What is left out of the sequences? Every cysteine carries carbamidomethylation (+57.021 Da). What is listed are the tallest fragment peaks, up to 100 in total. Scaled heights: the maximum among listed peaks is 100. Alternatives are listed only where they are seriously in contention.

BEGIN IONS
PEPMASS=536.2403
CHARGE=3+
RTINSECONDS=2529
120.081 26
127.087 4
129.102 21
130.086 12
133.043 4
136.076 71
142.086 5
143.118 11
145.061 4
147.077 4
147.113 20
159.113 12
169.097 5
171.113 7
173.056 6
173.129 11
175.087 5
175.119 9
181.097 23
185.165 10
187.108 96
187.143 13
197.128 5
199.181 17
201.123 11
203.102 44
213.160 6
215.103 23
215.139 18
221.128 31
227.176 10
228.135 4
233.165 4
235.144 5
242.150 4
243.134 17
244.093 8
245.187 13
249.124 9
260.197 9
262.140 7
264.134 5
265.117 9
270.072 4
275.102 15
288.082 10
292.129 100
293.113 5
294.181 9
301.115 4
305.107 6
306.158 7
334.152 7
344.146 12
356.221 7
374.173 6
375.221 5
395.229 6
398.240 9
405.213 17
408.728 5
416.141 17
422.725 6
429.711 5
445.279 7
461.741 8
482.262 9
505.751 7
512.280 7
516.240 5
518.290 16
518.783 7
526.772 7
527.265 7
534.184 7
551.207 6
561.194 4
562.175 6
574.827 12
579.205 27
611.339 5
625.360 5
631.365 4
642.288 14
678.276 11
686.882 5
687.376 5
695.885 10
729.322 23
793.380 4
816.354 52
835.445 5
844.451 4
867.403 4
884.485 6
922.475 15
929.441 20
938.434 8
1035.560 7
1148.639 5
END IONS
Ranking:
1) DGDQYVLSSCSTFK: 99%
Mods: only the fixed ones; Elemental formula: C68H103N17O26S; Intensity explained: 31%; Taxon: Psylliodes chrysocephalus; Observed mass: 1605.699 Da
Labelled peaks:
mz,ion
120.081,Imm-F
129.102,y(1)-18
130.086,y(1)-17
133.043,Imm-C(cam)
136.076,Imm-Y
145.061,a(2)
147.113,y(1)
173.056,b(2)
270.072,b(3)-18
288.082,b(3)
294.181,y(2)
301.115,int. GDQ
395.229,y(3)
416.141,b(4)
482.262,y(4)
505.751,y(9)-18(2+)
551.207,a(5)
561.194,b(5)-18
562.175,b(5)-17
579.205,b(5)
642.288,y(5)
678.276,b(6)
729.322,y(6)
816.354,y(7)
929.441,y(8)

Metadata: The sample is from Psylliodes chrysocephalus. Sample details: material: whole body, adult females (pool of 4). Digested with trypsin. Which instrument and fragmentation? Q Exactive and HCD.